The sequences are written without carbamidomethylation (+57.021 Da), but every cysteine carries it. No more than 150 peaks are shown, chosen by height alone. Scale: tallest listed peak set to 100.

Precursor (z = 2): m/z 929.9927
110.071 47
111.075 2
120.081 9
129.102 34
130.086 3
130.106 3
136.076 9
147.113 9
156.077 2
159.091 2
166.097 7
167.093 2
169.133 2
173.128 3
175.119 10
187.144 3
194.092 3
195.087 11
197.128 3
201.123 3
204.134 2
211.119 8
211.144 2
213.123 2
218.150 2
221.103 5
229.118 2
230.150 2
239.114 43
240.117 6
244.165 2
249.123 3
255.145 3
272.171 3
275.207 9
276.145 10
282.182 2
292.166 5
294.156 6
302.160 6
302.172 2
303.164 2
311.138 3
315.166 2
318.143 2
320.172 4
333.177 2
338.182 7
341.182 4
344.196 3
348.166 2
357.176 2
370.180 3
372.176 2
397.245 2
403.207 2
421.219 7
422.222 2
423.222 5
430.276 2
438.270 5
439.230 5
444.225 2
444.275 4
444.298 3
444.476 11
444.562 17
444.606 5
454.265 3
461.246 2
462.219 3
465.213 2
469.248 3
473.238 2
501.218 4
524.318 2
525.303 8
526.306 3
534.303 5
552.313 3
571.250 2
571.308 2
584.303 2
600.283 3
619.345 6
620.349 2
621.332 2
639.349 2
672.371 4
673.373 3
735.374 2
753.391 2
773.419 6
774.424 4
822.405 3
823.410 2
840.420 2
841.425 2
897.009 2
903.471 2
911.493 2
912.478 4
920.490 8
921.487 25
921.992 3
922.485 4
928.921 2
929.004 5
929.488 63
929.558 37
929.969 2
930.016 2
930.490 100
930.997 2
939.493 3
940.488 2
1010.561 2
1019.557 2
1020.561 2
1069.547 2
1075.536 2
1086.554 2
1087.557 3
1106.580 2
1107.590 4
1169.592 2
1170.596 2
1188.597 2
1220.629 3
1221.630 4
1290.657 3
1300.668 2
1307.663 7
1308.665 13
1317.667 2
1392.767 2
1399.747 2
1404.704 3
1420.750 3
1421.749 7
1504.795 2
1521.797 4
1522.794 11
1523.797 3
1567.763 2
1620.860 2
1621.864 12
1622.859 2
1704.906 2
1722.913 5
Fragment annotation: 110.071 [Imm-H], 111.075 [Imm-H iso1], 120.081 [Imm-F], 129.102 [y1-H2O], 130.086 [y1-NH3], 130.106 [y1-H2O iso1], 136.076 [Imm-Y], 147.113 [y1], 173.128 [TV-CO internal], 201.123 [TV internal], 211.119 [a2], 221.103 [b2-H2O], 239.114 [b2], 240.117 [b2 iso1], 249.123 [FT internal], 275.207 [y2], 292.166 [YK internal], 302.172 [TVT internal], 315.166 [LSN internal], 320.172 [b3-H2O], 338.182 [b3], 421.219 [b4-H2O], 422.222 [b4-H2O iso1], 438.270 [y3], 439.230 [b4], 461.246 [b9-H2O^2], 524.318 [a5], 525.303 [y4], 526.306 [y4 iso1], 534.303 [b5-H2O], 552.313 [b5], 621.332 [b6-H2O], 639.349 [b6], 672.371 [y5], 673.373 [y5 iso1], 735.374 [b7-H2O], 753.391 [b7], 773.419 [y6], 774.424 [y6 iso1], 822.405 [b8-H2O], 823.410 [b8-H2O iso1], 840.420 [b8], 841.425 [b8 iso1], 911.493 [a9], 920.490 [y7], 939.493 [b9], 940.488 [b9 iso1], 1019.557 [y8], 1086.554 [b10], 1087.557 [b10 iso1], 1106.580 [y9], 1169.592 [b11-H2O], 1170.596 [b11-H2O iso1], 1220.629 [y10], 1221.630 [y10 iso1], 1307.663 [y11], 1420.750 [y12], 1521.797 [y13], 1620.860 [y14]
Likeliest peptide: HTVTLSNSVFTFSYKK - 0.99
Elemental formula: C86H131N21O25 | Calculated mass: 1857.9625 Da | Matched intensity: 39% | Bond coverage: 14 of 15 | Source protein: 3 beta-hydroxysteroid dehydrogenase/Delta 5-->4-isomerase type 2 (HSD3B2, P26439) | Organism: Homo sapiens | Stretches of unproven order: H1-T2

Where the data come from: Sampled organism(s): Homo sapiens. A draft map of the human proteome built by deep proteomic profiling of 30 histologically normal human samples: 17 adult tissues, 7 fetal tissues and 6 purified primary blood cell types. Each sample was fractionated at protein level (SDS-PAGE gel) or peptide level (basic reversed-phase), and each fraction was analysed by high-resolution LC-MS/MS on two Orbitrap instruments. Experimental condition: clinical group: histologically normal; time: adult; material: adrenal gland; extract: SDS-PAGE gel protein fractionation; method: gel fractionation, LTQ Orbitrap Velos; fraction: 22. Digested with trypsin. The technique used to fragment the peptides was HCD.